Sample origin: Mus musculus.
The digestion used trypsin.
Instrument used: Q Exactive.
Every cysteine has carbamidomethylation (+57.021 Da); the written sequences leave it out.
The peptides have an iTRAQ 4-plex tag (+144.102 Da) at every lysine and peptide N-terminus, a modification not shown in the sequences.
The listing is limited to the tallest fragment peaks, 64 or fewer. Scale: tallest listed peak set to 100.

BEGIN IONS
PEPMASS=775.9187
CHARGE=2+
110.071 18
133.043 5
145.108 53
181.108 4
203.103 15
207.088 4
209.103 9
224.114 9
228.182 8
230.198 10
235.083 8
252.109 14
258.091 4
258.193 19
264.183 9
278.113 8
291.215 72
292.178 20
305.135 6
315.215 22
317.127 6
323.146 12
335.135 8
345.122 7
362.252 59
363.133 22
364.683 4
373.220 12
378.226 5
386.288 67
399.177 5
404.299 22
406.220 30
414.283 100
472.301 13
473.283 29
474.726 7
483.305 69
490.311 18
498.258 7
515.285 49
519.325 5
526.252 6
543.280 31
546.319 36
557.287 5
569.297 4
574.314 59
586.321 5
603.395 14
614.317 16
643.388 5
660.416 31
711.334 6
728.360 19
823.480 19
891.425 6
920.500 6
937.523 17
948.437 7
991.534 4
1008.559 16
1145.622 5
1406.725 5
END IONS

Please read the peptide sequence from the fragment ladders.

The precursor is at m/z 775.9187, its charge is 2+, and its neutral mass is 1549.823 Da.

y ladder from the C-terminus, baseline water + proton = 19.018:
y1 291.215: +272.197 = K(+144.10)
y2 362.252: +71.037 = A
y3 490.311: +128.059 = Q
y4 603.395: +113.084 = L/I
y5 660.416: +57.021 = G
y6 823.480: +163.064 = Y
y7 937.523: +114.043 = N
y8 1008.559: +71.036 = A
y9 1145.622: +137.063 = H
From the last y ion to the whole peptide (MH+): 405.21 = a gap consistent with F + N, after taking off the terminal +144.10

b fragments, read from the N-terminus, starting with one proton (1.007):
b1 292.178: +291.171 = F with the terminal +144.10
b2 406.220: +114.042 = N
b3 543.280: +137.060 = H
b4 614.317: +71.037 = A
b5 728.360: +114.043 = N
b6 891.425: +163.065 = Y
b7 948.437: +57.012 = G

The peptide that matches is FNHANYGLQAK, with a calculated mass of 1549.824 Da. Note that the steps do not separate L from I.

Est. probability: 99%
Explained peaks: {"y1": 291.215, "y2": 362.252, "cleaved tag": 145.108, "a3": 515.285, "b3": 543.280, "y5": 660.416, "b2": 406.220, "y3-NH3": 473.283, "b1": 292.178, "b5": 728.360, "y6": 823.480, "y3": 490.311, "immonium H": 110.071, "y7": 937.523, "y8": 1008.559, "b4": 614.317, "y4": 603.395, "internal NH": 252.109, "y3-H2O": 472.301, "internal NHA": 323.146, "internal NH-CO": 224.114, "a1": 264.183, "internal HA": 209.103, "internal NYG": 335.135, "internal NY": 278.113, "b7++": 474.726, "b7": 948.437, "b5-NH3": 711.334, "y7-NH3": 920.500, "b6": 891.425, "b3-NH3": 526.252, "a2": 378.226, "y5-NH3": 643.388, "y9": 1145.622, "a4": 586.321, "y8-NH3": 991.534, "b5++": 364.683, "internal HA-CO": 181.108}